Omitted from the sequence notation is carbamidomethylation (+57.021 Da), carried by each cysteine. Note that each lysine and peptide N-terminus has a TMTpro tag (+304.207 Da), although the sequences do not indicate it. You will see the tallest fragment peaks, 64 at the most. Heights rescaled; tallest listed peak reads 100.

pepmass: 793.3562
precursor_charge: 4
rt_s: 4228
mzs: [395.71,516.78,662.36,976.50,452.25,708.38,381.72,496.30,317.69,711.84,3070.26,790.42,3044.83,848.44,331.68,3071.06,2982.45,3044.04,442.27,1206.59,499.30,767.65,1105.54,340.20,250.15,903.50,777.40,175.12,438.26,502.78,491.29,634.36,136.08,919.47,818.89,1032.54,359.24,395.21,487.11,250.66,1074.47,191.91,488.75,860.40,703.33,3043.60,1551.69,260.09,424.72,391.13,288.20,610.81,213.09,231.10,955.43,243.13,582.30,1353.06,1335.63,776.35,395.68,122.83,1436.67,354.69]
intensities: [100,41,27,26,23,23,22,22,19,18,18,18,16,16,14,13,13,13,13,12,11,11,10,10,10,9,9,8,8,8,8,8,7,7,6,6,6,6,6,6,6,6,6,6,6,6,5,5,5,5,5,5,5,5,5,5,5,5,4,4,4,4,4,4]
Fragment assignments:
175.12 y1 +R
288.20 y2 +L
359.24 y3 +A
496.30 y4 +H
708.38 y6 +PD
354.69 y6²⁺
1074.47 y10
442.27 b1 +H
499.30 b2 +G
250.15 b2²⁺
662.36 b3 +Y
331.68 b3²⁺
790.42 b4 +Q
395.71 b4²⁺
903.50 b5 +L
452.25 b5²⁺
1032.54 b6 +E
516.78 b6²⁺
582.30 b7²⁺ +M
610.81 b8²⁺ +G
711.84 b10²⁺ +SD
818.89 b12²⁺ +VD
777.40 y7-H3PO4
848.44 y8-H3PO4
424.72 y8-H3PO4²⁺
919.47 y9-H3PO4
976.50 y10-H3PO4
488.75 y10-H3PO4²⁺
1105.54 y11-H3PO4
1206.59 y12-H3PO4
1335.63 y13-H3PO4
1436.67 y14-H3PO4
1551.69 y15-H3PO4
776.35 y15-H3PO4²⁺
955.43 y19-H3PO4²⁺
860.40 b13-H2O²⁺
634.36 a3
213.09 internal-PD
231.10 internal-TE
243.13 internal-LE
260.09 internal-GSD
391.13 internal-MGSD
136.08 immonium Y
Possible peptides:
  HGYQLEMGSDVDTETEGAAS[+79.9663]PDHALR, probability 99%
Share of listed intensity explained: 72%; Organism: Mus musculus

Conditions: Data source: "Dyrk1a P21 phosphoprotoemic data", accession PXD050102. Origin (species): Mus musculus. Conditions of this sample: material: whole brain; time: postnatal day 21; extract: phosphopeptide immunoaffinity enrichment. Enzyme: trypsin. The mass spectrometer used was Orbitrap Fusion, with HCD as the fragmentation method.